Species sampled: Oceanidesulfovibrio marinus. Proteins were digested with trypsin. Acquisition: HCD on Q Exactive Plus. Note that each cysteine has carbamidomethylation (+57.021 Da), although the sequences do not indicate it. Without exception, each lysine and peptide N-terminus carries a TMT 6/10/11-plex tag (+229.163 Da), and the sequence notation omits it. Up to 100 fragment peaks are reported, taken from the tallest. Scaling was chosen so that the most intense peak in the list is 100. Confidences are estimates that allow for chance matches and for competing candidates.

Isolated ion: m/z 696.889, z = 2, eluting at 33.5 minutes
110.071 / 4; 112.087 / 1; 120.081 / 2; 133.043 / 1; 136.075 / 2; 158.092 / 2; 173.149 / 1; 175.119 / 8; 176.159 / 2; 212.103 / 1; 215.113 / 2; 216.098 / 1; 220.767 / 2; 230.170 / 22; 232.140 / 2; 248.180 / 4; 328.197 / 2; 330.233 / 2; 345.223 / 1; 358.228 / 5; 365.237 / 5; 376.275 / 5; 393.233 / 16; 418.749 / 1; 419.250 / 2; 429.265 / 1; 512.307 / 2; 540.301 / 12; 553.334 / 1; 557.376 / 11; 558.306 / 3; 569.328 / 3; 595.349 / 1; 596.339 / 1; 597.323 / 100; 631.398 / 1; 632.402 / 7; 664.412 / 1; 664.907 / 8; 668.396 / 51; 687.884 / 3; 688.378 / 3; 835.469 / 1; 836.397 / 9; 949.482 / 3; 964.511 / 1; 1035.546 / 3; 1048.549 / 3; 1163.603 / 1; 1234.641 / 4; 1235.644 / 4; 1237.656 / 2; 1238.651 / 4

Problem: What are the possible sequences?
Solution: QAEYDLVIGR
Match confidence: very strong, 99%

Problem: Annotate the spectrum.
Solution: 175.119 (y1), 232.140 (y2), 345.223 (y3), 557.376 (y5), 835.469 (y7), 964.511 (y8), 1035.546 (y9), 358.228 (b1), 429.265 (b2), 558.306 (b3), 836.397 (b5), 949.482 (b6), 1048.549 (b7), 158.092 (y1-NH3), 215.113 (y2-NH3), 328.197 (y3-NH3), 540.301 (b3-H2O), 330.233 (a1), 687.884 (p-H2O++), 688.378 (p-NH3++), 112.087 (imm R-NH3), 136.075 (imm Y), 230.170 (tag ion)

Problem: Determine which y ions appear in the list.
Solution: y1, y2, y3, y5, y7, y8 and y9.